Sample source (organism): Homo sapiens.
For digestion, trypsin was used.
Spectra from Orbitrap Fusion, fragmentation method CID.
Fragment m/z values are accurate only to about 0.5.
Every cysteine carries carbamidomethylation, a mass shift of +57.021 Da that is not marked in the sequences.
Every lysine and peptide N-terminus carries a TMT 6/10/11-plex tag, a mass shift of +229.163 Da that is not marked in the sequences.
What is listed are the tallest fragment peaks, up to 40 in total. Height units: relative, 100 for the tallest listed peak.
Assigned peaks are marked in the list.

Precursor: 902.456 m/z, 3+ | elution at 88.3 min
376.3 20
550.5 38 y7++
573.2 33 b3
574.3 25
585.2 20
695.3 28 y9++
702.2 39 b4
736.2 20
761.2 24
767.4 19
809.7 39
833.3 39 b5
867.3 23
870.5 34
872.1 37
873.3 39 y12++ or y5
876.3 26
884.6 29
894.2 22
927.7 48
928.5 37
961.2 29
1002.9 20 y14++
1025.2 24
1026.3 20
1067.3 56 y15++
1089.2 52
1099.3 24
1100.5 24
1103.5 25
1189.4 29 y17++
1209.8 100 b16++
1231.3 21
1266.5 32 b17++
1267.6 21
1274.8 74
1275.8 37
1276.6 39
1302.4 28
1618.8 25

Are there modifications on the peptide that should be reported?
None to report.

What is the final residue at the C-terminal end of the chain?
R, that is, arginine.

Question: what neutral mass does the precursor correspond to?
The neutral mass is 2704.346 Da, from (m/z − 1.00728) × 3.

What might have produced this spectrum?
VEDEMQVQECEPEKVEIR [high]

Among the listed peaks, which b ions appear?
b3, b4, b5, b16 and b17.

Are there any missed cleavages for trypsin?
1: after K14.